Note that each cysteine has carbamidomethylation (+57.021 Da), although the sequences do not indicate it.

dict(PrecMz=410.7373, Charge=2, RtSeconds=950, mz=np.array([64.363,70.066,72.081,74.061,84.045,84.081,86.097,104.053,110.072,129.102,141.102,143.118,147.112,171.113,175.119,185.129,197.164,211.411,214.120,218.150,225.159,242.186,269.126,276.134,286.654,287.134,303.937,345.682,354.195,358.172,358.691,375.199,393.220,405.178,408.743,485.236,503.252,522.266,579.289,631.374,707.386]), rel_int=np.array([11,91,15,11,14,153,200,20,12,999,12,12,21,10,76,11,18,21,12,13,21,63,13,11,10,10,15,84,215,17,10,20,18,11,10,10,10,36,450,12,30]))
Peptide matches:
1) LKGFAER (0.99)
Modified residues: none; Calculated mass: 819.4603 Da; Precursor mass error: -0.3 ppm; Bonds covered: 5 of 6; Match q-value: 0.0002; Precursor neutral mass: 819.460 Da; Order not shown by the fragments: A5-E6
Peak labels:
y1	175.119
y3	375.199
y4	522.266
y5	579.289
y6	707.386
y6 2+	354.195
b2	242.186
y2-NH3	287.134
y3-NH3	358.172
y6-NH3 2+	345.682
b2-NH3	225.159
int. GFA	276.134
int. GFAE	405.178
imm E-H2O	84.045
imm K-NH3	84.081
imm L/I	86.097

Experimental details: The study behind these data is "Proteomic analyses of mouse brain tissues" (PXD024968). The specimen is from Mus musculus. Digestion: trypsin. Instrument: Q Exactive HF, HCD.